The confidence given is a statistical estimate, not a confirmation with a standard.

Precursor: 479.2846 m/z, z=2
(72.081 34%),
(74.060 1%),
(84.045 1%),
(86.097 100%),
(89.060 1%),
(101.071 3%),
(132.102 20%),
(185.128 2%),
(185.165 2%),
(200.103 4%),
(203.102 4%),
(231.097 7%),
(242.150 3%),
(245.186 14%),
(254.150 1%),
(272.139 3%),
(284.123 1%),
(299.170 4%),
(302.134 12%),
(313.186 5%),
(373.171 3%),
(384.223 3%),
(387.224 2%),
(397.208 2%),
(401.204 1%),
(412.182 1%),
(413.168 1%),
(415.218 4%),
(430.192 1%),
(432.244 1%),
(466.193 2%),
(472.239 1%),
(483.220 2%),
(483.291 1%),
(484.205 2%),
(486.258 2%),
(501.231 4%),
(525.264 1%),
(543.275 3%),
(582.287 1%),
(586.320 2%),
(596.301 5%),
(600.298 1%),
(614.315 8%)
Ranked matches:
#1 TEAIQAVLL	0.99
Mods: none; Calculated mass: 956.5542 Da; Mass error: +0.4 ppm; Matched intensity: 89%; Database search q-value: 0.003; From protein: WD repeat-containing protein 72 (WDR72, Q3MJ13); Protein positions: 986-994; Protein's organism: Homo sapiens; Neutral mass: 956.555 Da
Annotation:
72.081 immonium V
74.060 a1
84.045 immonium E-H2O
86.097 immonium L/I
101.071 immonium Q
132.102 y1
185.128 internal AI
200.103 internal QA
203.102 a2
231.097 b2
242.150 internal IQ
245.186 y2
284.123 b3-H2O
299.170 internal QAV
302.134 b3
313.186 internal AIQ
384.223 internal AIQA
387.224 a4
397.208 b4-H2O
415.218 b4
525.264 b5-H2O
543.275 b5
586.320 a6
596.301 b6-H2O
614.315 b6

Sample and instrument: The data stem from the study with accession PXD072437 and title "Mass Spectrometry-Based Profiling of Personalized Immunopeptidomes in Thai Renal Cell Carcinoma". Source organism: Homo sapiens. Sample details: material: kidney tumour tissue; clinical group: renal cell carcinoma; extract: HLA class I immunopeptides (W6/32 immunoprecipitation); fraction: 6. Which protease was used? None; the peptides were measured undigested. Measurements were performed with Q Exactive HF as the instrument.